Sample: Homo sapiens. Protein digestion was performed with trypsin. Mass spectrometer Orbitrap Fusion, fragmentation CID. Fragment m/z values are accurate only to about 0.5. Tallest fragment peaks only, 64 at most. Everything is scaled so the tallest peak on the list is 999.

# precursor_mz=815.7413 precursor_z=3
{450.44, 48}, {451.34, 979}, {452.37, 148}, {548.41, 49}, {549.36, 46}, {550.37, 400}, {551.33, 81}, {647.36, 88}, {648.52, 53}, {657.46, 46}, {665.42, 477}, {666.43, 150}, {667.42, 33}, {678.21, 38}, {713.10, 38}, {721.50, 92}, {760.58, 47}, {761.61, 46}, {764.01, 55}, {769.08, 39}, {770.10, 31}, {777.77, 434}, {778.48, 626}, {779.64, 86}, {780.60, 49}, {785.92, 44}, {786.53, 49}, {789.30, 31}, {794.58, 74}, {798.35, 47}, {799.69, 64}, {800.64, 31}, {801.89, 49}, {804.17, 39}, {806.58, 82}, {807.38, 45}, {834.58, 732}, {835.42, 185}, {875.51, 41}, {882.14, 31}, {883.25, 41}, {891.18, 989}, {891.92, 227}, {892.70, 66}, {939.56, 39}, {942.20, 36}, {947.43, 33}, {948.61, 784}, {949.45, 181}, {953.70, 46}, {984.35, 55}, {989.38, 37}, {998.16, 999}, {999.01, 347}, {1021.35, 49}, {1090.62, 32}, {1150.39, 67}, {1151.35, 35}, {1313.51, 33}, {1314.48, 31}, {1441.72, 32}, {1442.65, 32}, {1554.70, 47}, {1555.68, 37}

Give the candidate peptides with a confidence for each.
C[+57.0215]EMEQQSQEYQILLDVK[+304.2071] (confidence 99%)

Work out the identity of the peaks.
998.16 is b16++, 891.18 is b14++, 451.34 is y1, 948.61 is y13++ or b15++, 834.58 is b13++, 778.48 is y4, 665.42 is y3, 777.77 is b12++, 550.37 is y2, 666.43 is y3 iso1, 452.37 is y1 iso1, 721.50 is b11++, 647.36 is y3-H2O, 779.64 is y4 iso1, 551.33 is y2 iso1, 1150.39 is b9, 1021.35 is b8, 760.58 is y4-H2O, 1554.70 is b12, 678.21 is b5, 713.10 is y9++, 1555.68 is b12 iso1, 1151.35 is b9 iso1, 1313.51 is b10, 1314.48 is b10 iso1, 789.30 is b6-NH3